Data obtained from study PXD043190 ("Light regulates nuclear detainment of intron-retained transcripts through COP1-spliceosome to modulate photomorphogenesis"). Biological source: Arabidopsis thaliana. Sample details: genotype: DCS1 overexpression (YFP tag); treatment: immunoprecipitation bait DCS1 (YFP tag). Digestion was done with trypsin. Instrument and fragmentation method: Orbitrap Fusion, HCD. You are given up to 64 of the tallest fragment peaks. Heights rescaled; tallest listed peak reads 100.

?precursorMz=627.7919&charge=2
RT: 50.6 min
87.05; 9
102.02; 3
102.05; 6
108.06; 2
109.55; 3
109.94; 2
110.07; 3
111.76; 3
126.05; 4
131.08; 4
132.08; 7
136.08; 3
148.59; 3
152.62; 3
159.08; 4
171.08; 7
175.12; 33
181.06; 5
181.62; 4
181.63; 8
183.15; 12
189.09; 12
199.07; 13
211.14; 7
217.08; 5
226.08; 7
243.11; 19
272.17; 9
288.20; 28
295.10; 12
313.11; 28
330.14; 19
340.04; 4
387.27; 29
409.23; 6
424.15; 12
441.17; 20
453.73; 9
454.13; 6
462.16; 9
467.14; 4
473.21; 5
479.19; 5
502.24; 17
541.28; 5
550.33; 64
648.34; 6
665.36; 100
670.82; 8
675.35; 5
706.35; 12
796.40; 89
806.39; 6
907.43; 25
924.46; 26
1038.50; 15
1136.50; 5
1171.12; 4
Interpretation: ESNQMDYVIR - 99%
Calculated monoisotopic mass: 1253.5710 Da
Error: -1.4 ppm
Explained intensity: 71%
Bonds covered: 8 of 9
Neutral mass: 1253.569 Da
Identified fragments: [(175.12, "y1+"), (288.20, "y2+"), (387.27, "y3+"), (550.33, "y4+"), (665.36, "y5+"), (796.40, "y6+"), (924.46, "y7+"), (1038.50, "y8+"), (217.08, "b2+"), (648.34, "y5-NH3+"), (907.43, "y7-NH3+"), (453.73, "y7-H2O++"), (199.07, "b2-H2O+"), (313.11, "b3-H2O+"), (441.17, "b4-H2O+"), (102.05, "a1+"), (189.09, "a2+"), (243.11, "internal NQ"), (330.14, "internal SNQ"), (87.05, "Imm-N"), (136.08, "Imm-Y")]